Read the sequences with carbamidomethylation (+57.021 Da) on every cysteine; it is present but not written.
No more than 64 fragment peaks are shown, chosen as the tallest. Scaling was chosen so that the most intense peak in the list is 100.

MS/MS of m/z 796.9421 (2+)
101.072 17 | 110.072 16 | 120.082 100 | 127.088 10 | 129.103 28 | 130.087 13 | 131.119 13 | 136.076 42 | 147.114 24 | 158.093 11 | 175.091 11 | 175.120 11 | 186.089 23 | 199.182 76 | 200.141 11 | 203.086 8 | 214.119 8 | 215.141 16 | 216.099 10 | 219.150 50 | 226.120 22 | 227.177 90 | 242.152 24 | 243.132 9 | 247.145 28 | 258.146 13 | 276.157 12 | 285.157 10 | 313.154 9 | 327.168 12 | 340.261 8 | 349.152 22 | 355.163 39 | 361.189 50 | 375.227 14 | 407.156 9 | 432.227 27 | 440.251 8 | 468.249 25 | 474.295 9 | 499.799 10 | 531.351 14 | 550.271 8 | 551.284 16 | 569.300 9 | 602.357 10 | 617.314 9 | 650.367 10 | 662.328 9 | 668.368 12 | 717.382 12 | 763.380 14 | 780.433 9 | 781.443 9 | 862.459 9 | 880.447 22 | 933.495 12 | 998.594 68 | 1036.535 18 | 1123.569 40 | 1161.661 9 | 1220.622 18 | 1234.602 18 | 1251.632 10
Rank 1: FVNAYPQEITVLAK
Reliability: fairly high, 90%
Alternative assignments: none
PTMs: none | Elemental formula: C75H117N17O21 | Explained intensity: 46% | Backbone bonds with an ion: 6 of 13 | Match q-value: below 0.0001 | From protein: RING-type E3 ubiquitin transferase (CAALFM_C400320CA, A0A1D8PL05) | Stretches of unproven order: F1-V2, P6-I9, T10-A13
Marked peaks: 101.072 is immonium Q, 120.082 is immonium F, 129.103 is y1-H2O, 130.087 is y1-NH3, 136.076 is immonium Y, 147.114 is y1, 200.141 is y2-H2O, 219.150 is a2, 247.145 is b2, 285.157 is internal VNA, 349.152 is internal NAY, 355.163 is internal PQE, 361.189 is b3, 432.227 is b4, 468.249 is internal PQEI, 499.799 is y9²⁺, 531.351 is y5, 569.300 is internal PQEIT, 668.368 is internal PQEITV, 998.594 is y9, 1161.661 is y10
Likely co-fragmented peptide: LLIQSGVYDQVVEK, 2+, precursor 795.94. Ions: 227.177 is b2, 276.157 is y2, 340.261 is b3, 375.227 is y3, 474.295 is y4, 602.357 is y5, 717.382 is y6, 880.447 is y7, 1036.535 is y9, 1123.569 is y10, 1251.632 is y11

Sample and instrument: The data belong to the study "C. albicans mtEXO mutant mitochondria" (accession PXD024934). The sample was prepared from Candida albicans. Experimental condition: material: isolated mitochondria; extract: FASP trypsin digest. The protease here was trypsin. These are HCD spectra acquired on LTQ Orbitrap Elite.